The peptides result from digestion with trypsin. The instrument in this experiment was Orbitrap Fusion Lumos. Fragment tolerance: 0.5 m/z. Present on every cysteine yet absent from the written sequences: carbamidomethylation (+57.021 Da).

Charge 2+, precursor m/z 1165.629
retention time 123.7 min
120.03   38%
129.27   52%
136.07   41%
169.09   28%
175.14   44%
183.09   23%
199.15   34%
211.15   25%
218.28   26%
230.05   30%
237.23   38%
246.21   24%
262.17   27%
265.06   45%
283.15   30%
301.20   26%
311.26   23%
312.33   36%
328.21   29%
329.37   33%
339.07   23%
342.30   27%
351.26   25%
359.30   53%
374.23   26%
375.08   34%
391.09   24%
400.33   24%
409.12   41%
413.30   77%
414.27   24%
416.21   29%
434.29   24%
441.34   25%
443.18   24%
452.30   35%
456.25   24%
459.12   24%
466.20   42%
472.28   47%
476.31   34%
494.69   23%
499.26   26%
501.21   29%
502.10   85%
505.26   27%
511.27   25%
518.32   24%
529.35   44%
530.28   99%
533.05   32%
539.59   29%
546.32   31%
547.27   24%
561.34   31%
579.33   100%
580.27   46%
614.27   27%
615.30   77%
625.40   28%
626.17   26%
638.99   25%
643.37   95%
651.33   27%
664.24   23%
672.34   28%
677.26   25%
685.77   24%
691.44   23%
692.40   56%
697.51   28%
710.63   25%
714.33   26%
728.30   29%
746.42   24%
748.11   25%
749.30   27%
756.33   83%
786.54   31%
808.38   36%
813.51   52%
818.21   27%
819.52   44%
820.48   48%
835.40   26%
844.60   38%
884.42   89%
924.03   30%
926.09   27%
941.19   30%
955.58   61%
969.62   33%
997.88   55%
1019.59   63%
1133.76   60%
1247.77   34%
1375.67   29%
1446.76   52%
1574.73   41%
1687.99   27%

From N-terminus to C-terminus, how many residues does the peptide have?
23 residues in total.

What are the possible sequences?
SM[Oxidation]TGHLLGAAGAVESIFSILALR [very strong, 99%]

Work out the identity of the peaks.
120.03 is F immonium, 175.14 is y1, 342.30 is y3-NH3, 359.30 is y3, 375.08 is b4-H2O, 472.28 is y4, 530.28 is b5, 625.40 is b6-H2O, 643.37 is b6, 672.34 is y6, 728.30 is a7, 756.33 is b7, 813.51 is b8, 819.52 is y7, 844.60 is y17++, 884.42 is b9, 955.58 is b10, 969.62 is y19++, 1019.59 is y9, 1247.77 is y11, 1375.67 is y13, 1446.76 is y14, 1574.73 is y16, 1687.99 is y17

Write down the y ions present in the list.
y1, y3, y4, y6, y7, y9, y11, y13, y14, y16, y17 and y19.

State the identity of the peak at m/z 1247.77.
It is y11 at m/z 1247.77: the last 11 residues (VESIFSILALR), charge 1+.